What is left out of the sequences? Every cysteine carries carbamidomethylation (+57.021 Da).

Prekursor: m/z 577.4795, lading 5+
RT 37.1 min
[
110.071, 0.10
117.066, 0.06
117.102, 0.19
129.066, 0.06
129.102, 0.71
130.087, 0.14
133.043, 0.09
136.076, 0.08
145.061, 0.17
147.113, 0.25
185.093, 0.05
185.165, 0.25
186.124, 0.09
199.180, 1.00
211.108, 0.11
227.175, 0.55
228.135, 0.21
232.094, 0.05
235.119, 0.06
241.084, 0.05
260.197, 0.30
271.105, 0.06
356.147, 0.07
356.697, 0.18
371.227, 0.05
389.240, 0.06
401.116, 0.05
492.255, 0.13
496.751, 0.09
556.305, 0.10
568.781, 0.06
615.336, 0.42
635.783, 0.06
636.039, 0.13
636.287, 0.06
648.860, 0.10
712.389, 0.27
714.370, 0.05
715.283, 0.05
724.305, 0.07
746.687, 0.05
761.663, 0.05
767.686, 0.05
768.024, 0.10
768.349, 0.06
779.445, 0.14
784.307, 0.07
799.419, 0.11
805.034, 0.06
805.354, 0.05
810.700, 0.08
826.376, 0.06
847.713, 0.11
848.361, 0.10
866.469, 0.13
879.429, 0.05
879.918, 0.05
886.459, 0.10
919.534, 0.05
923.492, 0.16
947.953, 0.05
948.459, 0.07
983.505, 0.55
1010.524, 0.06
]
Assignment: LLVQECM(ox)VHDCADGKKPSSPPEELK [confident]
Molecular formula: C121H199N33O42S3
Theoretical neutral mass: 2882.3613 Da
Precursor mass error: -0.0 ppm
Matched intensity: 67%
Protein: Urokinase-type plasminogen activator (PLAU, P00749)
Protein positions: 141-165
Species: Homo sapiens
Fragment ions: 110.071: imm H; 129.102: y1-H2O; 130.087: y1-NH3; 133.043: imm C(cam); 147.113: y1; 185.093: internal PS; 186.124: internal GK; 199.180: a2; 227.175: b2; 228.135: internal VQ; 260.197: y2; 356.147: internal PEE; 356.697: y6++; 371.227: y3-H2O; 389.240: y3; 492.255: y9++; 556.305: y10++; 615.336: y5; 648.860: y12++; 712.389: y6; 767.686: y20+++; 768.024: y20+++ 13C; 799.419: y7; 810.700: y21+++; 879.429: y16++; 886.459: y8; 947.953: y17++; 948.459: y17++ 13C; 983.505: y9

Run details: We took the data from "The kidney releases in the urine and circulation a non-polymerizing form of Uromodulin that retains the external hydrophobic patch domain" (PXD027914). Sample origin: Homo sapiens. Peptides were generated by digestion with trypsin. Precursor fragmentation: HCD.